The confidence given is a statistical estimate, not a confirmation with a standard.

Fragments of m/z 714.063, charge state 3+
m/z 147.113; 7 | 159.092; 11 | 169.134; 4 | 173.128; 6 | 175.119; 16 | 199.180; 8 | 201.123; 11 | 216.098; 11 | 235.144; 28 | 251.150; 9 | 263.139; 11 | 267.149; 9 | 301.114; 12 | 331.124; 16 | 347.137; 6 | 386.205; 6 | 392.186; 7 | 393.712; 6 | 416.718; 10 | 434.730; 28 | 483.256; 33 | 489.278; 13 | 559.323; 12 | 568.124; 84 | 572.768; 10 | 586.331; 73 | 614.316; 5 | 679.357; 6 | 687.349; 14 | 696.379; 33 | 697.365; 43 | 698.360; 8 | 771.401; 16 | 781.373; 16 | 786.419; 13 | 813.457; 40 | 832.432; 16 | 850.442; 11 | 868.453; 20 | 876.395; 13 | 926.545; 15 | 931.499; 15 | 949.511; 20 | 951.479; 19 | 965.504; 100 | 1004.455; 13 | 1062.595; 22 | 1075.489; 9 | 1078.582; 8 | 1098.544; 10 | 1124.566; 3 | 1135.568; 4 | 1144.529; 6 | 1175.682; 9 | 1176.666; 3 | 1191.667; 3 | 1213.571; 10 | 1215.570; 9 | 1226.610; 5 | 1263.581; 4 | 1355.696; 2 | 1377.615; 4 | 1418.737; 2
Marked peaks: 175.119 y1, 559.323 y5, 771.401 y7, 386.205 y7^2, 868.453 y8, 434.730 y8^2, 965.504 y9, 483.256 y9^2, 1078.582 y10, 1191.667 y11, 251.150 b2, 850.442 b9, 949.511 b10, 1062.595 b11, 1175.682 b12, 832.432 b9-18, 416.718 b9-18^2, 931.499 b10-18, 216.098 int GSA
Candidate: LHPGSASLSVLLPPPDVSTPR (probable, 90%)
Modified residues: none | Formula: C96H158N26O29 | Intensity explained: 37% | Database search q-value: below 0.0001 | Source protein: Peroxisomal leader peptide-processing protease (Tysnd1, Q9DBA6) | Position in protein: 314-334
Probable co-eluting peptide: YVELFLNSTAGASGGAYEHR [z=3] - 263.139 b2, 876.395 y8, 1004.455 y10, 1075.489 y11, 1377.615 y14

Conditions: This sample is of Mus musculus origin. The sample: material: nuclear extract; extract: GFP-trap immunoprecipitate. The proteins underwent trypsin digestion. The spectra come from Q Exactive HF-X, and fragmentation was by HCD.